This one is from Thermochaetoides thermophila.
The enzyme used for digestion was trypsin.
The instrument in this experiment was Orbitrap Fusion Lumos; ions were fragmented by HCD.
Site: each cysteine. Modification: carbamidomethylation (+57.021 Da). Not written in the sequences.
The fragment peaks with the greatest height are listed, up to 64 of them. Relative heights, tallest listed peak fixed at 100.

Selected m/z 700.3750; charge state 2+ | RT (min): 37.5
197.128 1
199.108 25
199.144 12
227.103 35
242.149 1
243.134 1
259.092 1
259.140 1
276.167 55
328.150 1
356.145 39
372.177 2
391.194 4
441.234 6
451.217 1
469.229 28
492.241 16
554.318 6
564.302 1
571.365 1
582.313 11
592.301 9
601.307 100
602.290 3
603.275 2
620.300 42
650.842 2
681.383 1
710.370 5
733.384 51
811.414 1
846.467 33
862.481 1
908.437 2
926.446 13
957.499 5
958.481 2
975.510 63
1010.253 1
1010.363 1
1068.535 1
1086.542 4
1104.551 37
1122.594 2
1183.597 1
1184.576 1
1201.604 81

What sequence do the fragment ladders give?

The precursor m/z of 700.3750 at charge 2+ translates to a neutral mass of 1398.735 Da.

y ladder, starting at 19.018 for water plus a proton, read from the C-terminus:
y2 276.167: +257.149 = possibly E + K, or R + T
y3 391.194: +115.027 = D
y4 492.241: +101.047 = T
y5 620.300: +128.059 = Q
y6 733.384: +113.084 = L/I
y7 846.467: +113.083 = L/I
y8 975.510: +129.043 = E
y9 1104.551: +129.041 = E
y10 1201.604: +97.053 = P
Step from the final y ion to the whole peptide (MH+): 198.14 = maybe V + V

Sequence with mass gaps: (198.14 Da)PEELLQTD(257.149 Da). Mass does not tell L from I, so L stands for either.

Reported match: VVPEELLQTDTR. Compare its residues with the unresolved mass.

198.14 = VV (calculated 198.137)
257.149 = TR (calculated 257.149)
Whole peptide: calculated 1398.735 Da, measured 1398.735.

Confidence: 99%
Peak labels:
197.128 → int VP
199.108 → int PE-CO
199.144 → b2
227.103 → int PE
242.149 → int LQ
243.134 → int EL
259.092 → int EE
259.140 → y2-NH3
276.167 → y2
356.145 → int PEE
372.177 → int EEL
391.194 → y3
469.229 → int PEEL
492.241 → y4
582.313 → int PEELL
592.301 → y10-H2O^2+
601.307 → y10^2+
602.290 → y5-H2O
603.275 → y5-NH3
620.300 → y5
650.842 → y11^2+
710.370 → int PEELLQ
733.384 → y6
846.467 → y7
957.499 → y8-H2O
958.481 → y8-NH3
975.510 → y8
1086.542 → y9-H2O
1104.551 → y9
1183.597 → y10-H2O
1184.576 → y10-NH3
1201.604 → y10